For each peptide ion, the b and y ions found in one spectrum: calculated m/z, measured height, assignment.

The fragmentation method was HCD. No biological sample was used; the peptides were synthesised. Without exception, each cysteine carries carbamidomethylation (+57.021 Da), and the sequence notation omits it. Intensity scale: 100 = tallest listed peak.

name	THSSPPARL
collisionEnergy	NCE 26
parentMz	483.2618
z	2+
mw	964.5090
picco 727.4097: 100 (y7), picco 239.1139: 68 (b2), picco 640.3777: 27 (y6), picco 553.3456: 25 (y5), picco 432.7379: 21 (y8^2+), picco 326.1459: 13 (b3),
picco 413.1779: 7 (b4), picco 417.7145: 2 (b8^2+), picco 456.2929: 2 (y4), picco 277.1765: 1 (y5^2+), picco 288.2030: 1 (y2), picco 132.1019: 1 (y1),
picco 678.3206: 1 (b7), picco 864.4686: 1 (y8)
$$$$

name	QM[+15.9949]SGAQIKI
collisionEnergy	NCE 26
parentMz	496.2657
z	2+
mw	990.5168
picco 716.4301: 100 (y7), picco 260.1969: 98 (y2), picco 629.3981: 33 (y6), picco 373.2809: 27 (y3), picco 501.3395: 25 (y4), picco 132.1019: 22 (y1),
picco 732.3345: 21 (b7), picco 430.7184: 19 (b8^2+), picco 276.1013: 18 (b2), picco 619.2504: 13 (b6), picco 572.3766: 13 (y5), picco 491.1919: 12 (b5),
picco 863.4655: 6 (y8), picco 358.7187: 5 (y7^2+), picco 432.2364: 5 (y8^2+), picco 363.1333: 3 (b3), picco 860.4294: 1 (b8), picco 315.2027: 1 (y6^2+)
$$$$

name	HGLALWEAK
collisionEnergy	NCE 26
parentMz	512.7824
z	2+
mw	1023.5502
picco 887.4985: 100 (y8), picco 218.1499: 98 (y2), picco 807.4148: 81 (b7), picco 195.0876: 51 (b2), picco 830.4771: 41 (y7), picco 492.2929: 36 (b5),
picco 717.3930: 34 (y6), picco 147.1128: 33 (y1), picco 678.3722: 31 (b6), picco 878.4519: 29 (b8), picco 308.1717: 22 (b3), picco 379.2088: 17 (b4),
picco 533.2719: 16 (y4), picco 347.1925: 14 (y3), picco 646.3559: 12 (y5), picco 339.6897: 8 (b6^2+), picco 404.2110: 8 (b7^2+), picco 439.7296: 1 (b8^2+)
$$$$

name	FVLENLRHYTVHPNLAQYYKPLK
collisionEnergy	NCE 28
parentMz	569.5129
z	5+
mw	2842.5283
picco 247.1441: 100 (b2), picco 667.8770: 74 (y11^2+), picco 445.5871: 63 (y11^3+), picco 357.2496: 38 (y3), picco 811.4713: 31 (y6), picco 648.4079: 28 (y5),
picco 147.1128: 24 (y1), picco 939.5298: 21 (y7), picco 828.7764: 19 (y20^3+), picco 755.4017: 18 (b12^2+), picco 785.7622: 17 (y19^3+), picco 485.3446: 14 (y4),
picco 406.2393: 13 (y6^2+), picco 619.3506: 12 (y10^2+), picco 612.3332: 11 (y15^3+), picco 505.7871: 11 (y8^2+), picco 678.3621: 10 (b17^3+), picco 491.2734: 9 (y12^3+),
picco 470.2686: 8 (y7^2+), picco 1010.5670: 7 (y8), picco 829.7692: 7 (b20^3+), picco 658.0195: 7 (y16^3+), picco 574.3021: 6 (b14^3+), picco 524.2962: 6 (y13^3+),
picco 611.9968: 6 (b15^3+), picco 736.4064: 6 (y12^2+), picco 637.3380: 5 (b10^2+), picco 562.3292: 5 (y9^2+), picco 635.6758: 5 (b16^3+), picco 360.2282: 5 (b3),
picco 324.7076: 5 (y5^2+), picco 836.4645: 5 (y14^2+), picco 686.8723: 4 (b11^2+), picco 866.4711: 4 (y21^3+), picco 1372.7372: 4 (b11), picco 716.3978: 4 (b6),
picco 917.9962: 3 (y15^2+), picco 785.9407: 3 (y13^2+), picco 505.2825: 3 (b8^2+), picco 260.1969: 3 (y2), picco 1123.6510: 3 (y9), picco 557.9788: 2 (y14^3+),
picco 503.9369: 2 (b12^3+), picco 489.2708: 2 (b4)
$$$$

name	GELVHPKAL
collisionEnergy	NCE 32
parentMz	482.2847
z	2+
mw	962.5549
picco 428.2867: 100 (y4), picco 187.0713: 60 (b2), picco 300.1554: 52 (b3), picco 565.3456: 31 (y5), picco 536.2827: 24 (b5), picco 331.2340: 21 (y3),
picco 132.1019: 20 (y1), picco 664.4141: 19 (y6), picco 777.4981: 18 (y7), picco 283.1765: 17 (y5^2+), picco 203.1390: 15 (y2), picco 389.2527: 13 (y7^2+),
picco 332.7107: 7 (y6^2+), picco 399.2238: 6 (b4), picco 761.4304: 4 (b7), picco 416.7374: 4 (b8^2+), picco 832.4676: 3 (b8), picco 453.7740: 2 (y8^2+),
picco 633.3355: 1 (b6), picco 381.2189: 1 (b7^2+)
$$$$